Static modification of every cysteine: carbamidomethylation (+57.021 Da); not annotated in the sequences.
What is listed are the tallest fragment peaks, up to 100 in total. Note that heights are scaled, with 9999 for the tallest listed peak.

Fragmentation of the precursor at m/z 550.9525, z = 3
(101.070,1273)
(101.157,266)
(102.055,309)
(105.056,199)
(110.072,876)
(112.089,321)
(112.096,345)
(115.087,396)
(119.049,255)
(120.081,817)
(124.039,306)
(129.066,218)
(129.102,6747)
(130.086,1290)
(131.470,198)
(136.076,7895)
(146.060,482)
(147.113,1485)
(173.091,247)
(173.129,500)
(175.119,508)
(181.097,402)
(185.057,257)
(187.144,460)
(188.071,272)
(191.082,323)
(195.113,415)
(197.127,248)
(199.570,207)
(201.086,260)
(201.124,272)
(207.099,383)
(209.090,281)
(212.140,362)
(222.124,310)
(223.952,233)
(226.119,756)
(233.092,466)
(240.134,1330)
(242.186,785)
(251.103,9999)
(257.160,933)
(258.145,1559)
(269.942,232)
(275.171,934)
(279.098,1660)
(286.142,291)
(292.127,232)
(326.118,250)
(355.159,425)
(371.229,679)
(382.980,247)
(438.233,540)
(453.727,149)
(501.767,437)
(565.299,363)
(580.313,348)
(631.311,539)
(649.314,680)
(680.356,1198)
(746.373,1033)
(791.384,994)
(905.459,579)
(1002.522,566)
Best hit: DYIKEPPQELYQK
How sure: 0.99
Alternatives: -
PTMs: none
Monoisotopic mass: 1649.8301 Da
Precursor mass error: +3.4 ppm
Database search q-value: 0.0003
Protein: Malate dehydrogenase (TPE_1890, S6A8T0)
Observed mass: 1649.836 Da
Order not fixed by the main ion series: D1-Y2, I3-E5, P7-Q8, E9-L10
Fragment matches:
101.070 Imm-Q
102.055 Imm-E
129.102 y1-H2O
130.086 y1-NH3
136.076 Imm-Y
147.113 y1
195.113 internal PP
226.119 internal PQ
242.186 internal IK
251.103 a2
257.160 y2-H2O
258.145 y2-NH3
275.171 y2
279.098 b2
292.127 internal YQ
355.159 internal PQE
371.229 internal IKE
438.233 y3
501.767 y8 2+
565.299 internal PPQEL
631.311 b5-H2O
649.314 b5
680.356 y5
746.373 b6
791.384 y6-NH3
905.459 y7
1002.522 y8

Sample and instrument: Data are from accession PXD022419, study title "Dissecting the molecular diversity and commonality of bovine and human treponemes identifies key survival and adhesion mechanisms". Experimental condition: organism: Treponema pedis; material: cell pellet. enzyme=trypsin. Data acquired on Q Exactive.